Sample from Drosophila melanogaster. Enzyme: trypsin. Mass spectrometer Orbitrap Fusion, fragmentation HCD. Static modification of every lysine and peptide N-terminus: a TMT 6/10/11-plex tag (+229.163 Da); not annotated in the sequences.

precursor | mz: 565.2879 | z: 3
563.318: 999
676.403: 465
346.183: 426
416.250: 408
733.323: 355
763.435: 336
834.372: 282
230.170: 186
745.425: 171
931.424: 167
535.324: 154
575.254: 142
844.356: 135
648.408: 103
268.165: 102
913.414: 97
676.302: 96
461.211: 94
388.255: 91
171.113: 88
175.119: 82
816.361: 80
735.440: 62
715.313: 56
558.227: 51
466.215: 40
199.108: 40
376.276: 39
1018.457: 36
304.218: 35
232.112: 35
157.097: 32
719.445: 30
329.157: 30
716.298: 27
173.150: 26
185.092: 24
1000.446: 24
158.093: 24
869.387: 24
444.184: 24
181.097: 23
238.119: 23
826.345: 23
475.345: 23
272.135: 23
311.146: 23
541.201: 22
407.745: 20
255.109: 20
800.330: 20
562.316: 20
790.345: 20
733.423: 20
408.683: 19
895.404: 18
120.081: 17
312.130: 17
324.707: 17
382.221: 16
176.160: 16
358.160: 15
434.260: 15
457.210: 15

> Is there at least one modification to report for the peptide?
No, there is none to report.

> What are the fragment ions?
* 563.318 = b2
* 676.403 = b3
* 346.183 = y3
* 416.250 = b1
* 733.323 = y7
* 763.435 = b4
* 834.372 = y8
* 230.170 = whole tag
* 745.425 = b4-H2O
* 931.424 = y9
* 535.324 = a2
* 575.254 = y5
* 648.408 = a3
* 913.414 = y9-H2O
* 676.302 = y6
* 461.211 = y4
* 388.255 = a1
* 171.113 = PT-CO internal
* 175.119 = y1
* 816.361 = y8-H2O
* 735.440 = a4
* 715.313 = y7-H2O
* 558.227 = y5-NH3
* 466.215 = y9^2
* 199.108 = PT internal
* 1018.457 = y10
* 157.097 = SP-CO internal
* 329.157 = y3-NH3
* 716.298 = y7-NH3
* 185.092 = SP internal
* 1000.446 = y10-H2O
* 158.093 = y1-NH3
* 444.184 = y4-NH3
* 181.097 = PT-H2O internal
* 272.135 = y2-NH3
* 408.683 = y8-H2O^2
* 120.081 = imm(F)
* 358.160 = y7-H2O^2
* 457.210 = y9-H2O^2

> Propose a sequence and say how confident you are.
  WFISPTGTNDGNR - firm, 99%